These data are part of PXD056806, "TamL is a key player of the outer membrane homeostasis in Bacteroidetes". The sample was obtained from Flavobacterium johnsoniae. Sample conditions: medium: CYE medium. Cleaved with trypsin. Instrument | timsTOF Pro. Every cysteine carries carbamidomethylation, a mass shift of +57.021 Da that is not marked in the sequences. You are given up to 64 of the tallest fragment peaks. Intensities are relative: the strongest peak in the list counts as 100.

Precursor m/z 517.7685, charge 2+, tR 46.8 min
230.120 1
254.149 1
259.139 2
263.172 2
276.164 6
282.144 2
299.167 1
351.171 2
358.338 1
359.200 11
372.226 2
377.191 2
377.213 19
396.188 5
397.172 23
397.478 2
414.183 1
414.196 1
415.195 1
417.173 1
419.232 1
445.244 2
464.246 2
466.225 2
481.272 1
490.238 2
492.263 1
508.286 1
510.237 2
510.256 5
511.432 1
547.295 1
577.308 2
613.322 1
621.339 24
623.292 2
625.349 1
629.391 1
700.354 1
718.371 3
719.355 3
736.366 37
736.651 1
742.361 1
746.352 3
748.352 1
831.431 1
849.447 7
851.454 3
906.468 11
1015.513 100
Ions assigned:
276.164: y2
377.213: y3
621.339: y5
736.366: y6
849.447: y7
906.468: y8
299.167: b3
414.196: b4
259.139: y2-17
359.200: y3-18
490.238: y4-18
831.431: y7-18
282.144: b3-17
396.188: b4-18
397.172: b4-17
510.256: b5-17
Top candidate: QGLDLMTTR 0.99
Molecular formula: C42H75N13O15S | Explained intensity: 50% | Bonds covered: 6 of 8 | Observed mass: 1033.522 Da